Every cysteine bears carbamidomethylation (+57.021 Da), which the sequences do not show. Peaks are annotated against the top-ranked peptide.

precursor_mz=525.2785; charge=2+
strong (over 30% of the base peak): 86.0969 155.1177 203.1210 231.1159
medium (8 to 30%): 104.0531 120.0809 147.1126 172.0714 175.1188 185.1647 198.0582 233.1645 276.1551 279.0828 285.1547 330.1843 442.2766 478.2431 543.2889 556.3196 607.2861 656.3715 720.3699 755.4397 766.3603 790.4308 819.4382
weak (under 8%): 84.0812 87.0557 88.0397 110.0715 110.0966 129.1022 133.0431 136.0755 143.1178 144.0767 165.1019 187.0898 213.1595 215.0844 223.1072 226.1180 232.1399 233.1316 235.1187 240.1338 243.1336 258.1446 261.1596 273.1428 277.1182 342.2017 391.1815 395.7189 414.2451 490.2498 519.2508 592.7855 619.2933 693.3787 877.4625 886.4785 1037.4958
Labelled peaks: {"175.1188": "y(1)", "232.1399": "y(2)", "478.2431": "y(4)", "607.2861": "y(5)", "720.3699": "y(6)", "819.4382": "y(7)", "231.1159": "b(2)", "330.1843": "b(3)", "414.2451": "y(4)-CH4SO", "543.2889": "y(5)-CH4SO", "656.3715": "y(6)-CH4SO", "755.4397": "y(7)-CH4SO", "886.4785": "y(8)-CH4SO", "203.1210": "a(2)", "185.1647": "internal VL-CO", "213.1595": "internal VL", "243.1336": "internal LE", "342.2017": "internal VLE", "86.0969": "imm(L/I)", "104.0531": "imm(M)"}
Peptide call: VMVLEVM[Oxidation]GR (high)
Mods: oxidation on M7 | Observed mass: 1048.542 Da | Order not shown by the fragments: V1-M2, V6-M7
Another precursor seems to contribute: NGIFEVDEK [z=2] - y(1) 147.1126, b(2) 172.0714, y(2) 276.1551, b(3) 285.1547, y(3) 391.1815, y(4) 490.2498, y(5) 619.2933, y(6) 766.3603

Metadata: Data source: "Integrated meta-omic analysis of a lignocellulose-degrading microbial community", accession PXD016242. Experimental condition: organism: SEM1b microbial consortium (Ruminiclostridium thermocellum, Coprothermobacter proteolyticus, Methanothermobacter thermautotrophicus and others); material: cells from culture; medium: spruce cellulose medium; time: 13 h. The digest was prepared with trypsin. Fragment spectra were generated by HCD and measured on Q Exactive.